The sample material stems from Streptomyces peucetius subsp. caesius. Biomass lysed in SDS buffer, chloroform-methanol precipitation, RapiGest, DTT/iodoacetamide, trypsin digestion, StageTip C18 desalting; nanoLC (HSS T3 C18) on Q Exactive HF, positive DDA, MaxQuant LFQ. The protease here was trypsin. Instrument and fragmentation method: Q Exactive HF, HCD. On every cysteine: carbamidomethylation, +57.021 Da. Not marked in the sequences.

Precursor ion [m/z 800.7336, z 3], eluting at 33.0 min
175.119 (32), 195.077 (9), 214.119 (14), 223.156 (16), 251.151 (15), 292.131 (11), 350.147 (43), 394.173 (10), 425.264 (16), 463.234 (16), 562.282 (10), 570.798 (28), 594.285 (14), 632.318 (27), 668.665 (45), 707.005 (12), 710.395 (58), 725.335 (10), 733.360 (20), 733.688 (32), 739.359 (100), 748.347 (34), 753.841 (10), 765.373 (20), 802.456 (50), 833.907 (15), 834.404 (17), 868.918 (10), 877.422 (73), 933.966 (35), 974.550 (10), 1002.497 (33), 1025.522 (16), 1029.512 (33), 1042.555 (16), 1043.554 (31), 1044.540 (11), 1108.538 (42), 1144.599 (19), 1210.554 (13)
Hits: {"AIPDHISHGTRADGFDGVEHLR": 0.90}
Modifications: none
Molecular formula: C103H158N34O33
Monoisotopic mass: 2399.1731 Da
Share of listed intensity explained: 54%
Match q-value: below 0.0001
Observed mass: 2399.179 Da
Stretches of unproven order: A1-I2, G9-T10, R11-D16, G17-E19, H20-L21
Interpreted peaks: 175.119 [y1+], 350.147 [int PDH], 425.264 [y3+], 463.234 [int IPDH], 707.005 [y19+++], 710.395 [y6+], 739.359 [y20+++], 765.373 [y14++], 833.907 [y15++], 834.404 [y15++ isotope], 868.918 [y16-NH3++], 877.422 [y16++], 933.966 [y17++], 1002.497 [y18++], 1029.512 [b10+], 1108.538 [y20++]